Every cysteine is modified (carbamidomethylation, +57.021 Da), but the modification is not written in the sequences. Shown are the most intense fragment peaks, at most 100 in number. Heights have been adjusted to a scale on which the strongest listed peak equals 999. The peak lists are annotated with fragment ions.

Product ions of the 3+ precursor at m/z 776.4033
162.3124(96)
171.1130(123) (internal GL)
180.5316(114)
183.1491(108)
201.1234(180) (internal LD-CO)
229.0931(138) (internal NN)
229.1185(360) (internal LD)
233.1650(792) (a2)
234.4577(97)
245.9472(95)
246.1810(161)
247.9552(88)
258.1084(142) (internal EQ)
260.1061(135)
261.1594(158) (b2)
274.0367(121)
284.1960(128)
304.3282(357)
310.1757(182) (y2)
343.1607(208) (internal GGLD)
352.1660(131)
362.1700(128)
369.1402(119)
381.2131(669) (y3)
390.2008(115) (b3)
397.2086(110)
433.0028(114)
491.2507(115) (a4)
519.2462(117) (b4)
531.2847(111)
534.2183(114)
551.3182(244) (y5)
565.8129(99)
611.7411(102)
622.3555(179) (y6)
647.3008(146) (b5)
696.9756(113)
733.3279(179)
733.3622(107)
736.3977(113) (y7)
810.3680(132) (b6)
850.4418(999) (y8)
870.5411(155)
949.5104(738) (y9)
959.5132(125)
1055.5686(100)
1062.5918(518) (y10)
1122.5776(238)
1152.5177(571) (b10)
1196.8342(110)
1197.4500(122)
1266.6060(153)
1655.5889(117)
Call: FLEEQYGGLDILVNNAGIAYK
Posterior probability: 99%
Chemical formula: C107H163N25O33
Monoisotopic mass: 2326.1845 Da
Mass error: +1.5 ppm
Share of listed intensity explained: 63%
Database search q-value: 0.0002
Neutral mass: 2326.188 Da

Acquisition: Enzyme: trypsin. These spectra were measured on Q Exactive.